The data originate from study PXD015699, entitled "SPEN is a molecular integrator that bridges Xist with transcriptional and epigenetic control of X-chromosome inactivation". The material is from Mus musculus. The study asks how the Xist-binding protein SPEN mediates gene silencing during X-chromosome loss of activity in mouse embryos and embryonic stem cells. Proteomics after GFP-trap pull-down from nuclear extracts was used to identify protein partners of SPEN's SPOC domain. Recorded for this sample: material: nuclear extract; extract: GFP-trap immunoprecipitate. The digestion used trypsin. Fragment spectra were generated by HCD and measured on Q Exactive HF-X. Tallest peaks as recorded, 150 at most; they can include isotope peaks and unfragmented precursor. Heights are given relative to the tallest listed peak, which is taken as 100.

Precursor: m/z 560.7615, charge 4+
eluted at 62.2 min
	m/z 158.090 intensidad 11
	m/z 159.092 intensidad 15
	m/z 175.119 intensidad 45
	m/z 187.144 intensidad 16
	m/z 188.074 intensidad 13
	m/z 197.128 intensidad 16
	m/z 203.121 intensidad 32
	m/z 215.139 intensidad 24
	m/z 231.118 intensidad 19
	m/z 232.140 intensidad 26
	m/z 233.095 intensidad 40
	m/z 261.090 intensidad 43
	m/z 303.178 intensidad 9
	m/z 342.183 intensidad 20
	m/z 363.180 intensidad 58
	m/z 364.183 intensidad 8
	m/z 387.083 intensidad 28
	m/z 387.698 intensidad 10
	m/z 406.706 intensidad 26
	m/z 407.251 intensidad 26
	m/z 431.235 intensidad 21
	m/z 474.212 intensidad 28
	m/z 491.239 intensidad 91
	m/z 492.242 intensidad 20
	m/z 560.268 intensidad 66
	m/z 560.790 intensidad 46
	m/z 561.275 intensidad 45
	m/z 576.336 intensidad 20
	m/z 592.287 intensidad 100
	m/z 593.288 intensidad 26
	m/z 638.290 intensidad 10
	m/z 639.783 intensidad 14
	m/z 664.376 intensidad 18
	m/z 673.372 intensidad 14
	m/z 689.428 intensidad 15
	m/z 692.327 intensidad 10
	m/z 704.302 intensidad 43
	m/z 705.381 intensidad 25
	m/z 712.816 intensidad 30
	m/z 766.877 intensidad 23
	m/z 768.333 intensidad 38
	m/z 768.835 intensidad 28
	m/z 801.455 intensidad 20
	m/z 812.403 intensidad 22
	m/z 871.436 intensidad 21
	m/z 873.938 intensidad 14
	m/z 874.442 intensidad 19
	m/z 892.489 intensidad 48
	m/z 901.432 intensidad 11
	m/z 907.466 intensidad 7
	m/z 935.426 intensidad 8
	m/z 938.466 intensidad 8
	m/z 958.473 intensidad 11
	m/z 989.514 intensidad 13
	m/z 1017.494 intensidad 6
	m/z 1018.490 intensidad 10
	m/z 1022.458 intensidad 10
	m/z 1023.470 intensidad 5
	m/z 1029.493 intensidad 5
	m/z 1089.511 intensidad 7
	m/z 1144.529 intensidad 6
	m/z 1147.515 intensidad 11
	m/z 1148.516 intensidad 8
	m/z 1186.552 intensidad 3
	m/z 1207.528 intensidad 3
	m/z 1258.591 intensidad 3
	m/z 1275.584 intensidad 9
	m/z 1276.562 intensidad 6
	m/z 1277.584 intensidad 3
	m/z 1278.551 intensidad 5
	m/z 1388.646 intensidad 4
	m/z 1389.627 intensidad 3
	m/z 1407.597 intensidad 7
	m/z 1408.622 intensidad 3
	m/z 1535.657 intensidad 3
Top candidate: MEMDKTREWAEQLTQMGR
Conf.: very strong
Modified residues: none; Formula: C92H150N28O31S3; Monoisotopic mass: 2239.0184 Da; Share of listed intensity explained: 46%; Backbone bonds with an ion: 10 of 17; Protein match: SURP and G-patch domain-containing protein 1 (Sugp1, Q8CH02); Position in protein: 501-518
Peak assignments: [(175.119, "y1"), (232.140, "y2"), (363.180, "y3"), (491.239, "y4"), (592.287, "y5"), (261.090, "b2"), (1207.528, "b9"), (1278.551, "b10"), (639.783, "b10²⁺"), (1407.597, "b11"), (704.302, "b11²⁺"), (1535.657, "b12"), (768.333, "b12²⁺"), (158.090, "y1-NH3"), (474.212, "y4-NH3"), (233.095, "a2"), (187.144, "LT-CO internal"), (197.128, "LT-H2O internal"), (215.139, "LT internal"), (159.092, "Imm-W"), (364.183, "y3 iso1"), (492.242, "y4 iso1"), (593.288, "y5 iso1"), (768.835, "b12²⁺ iso1")]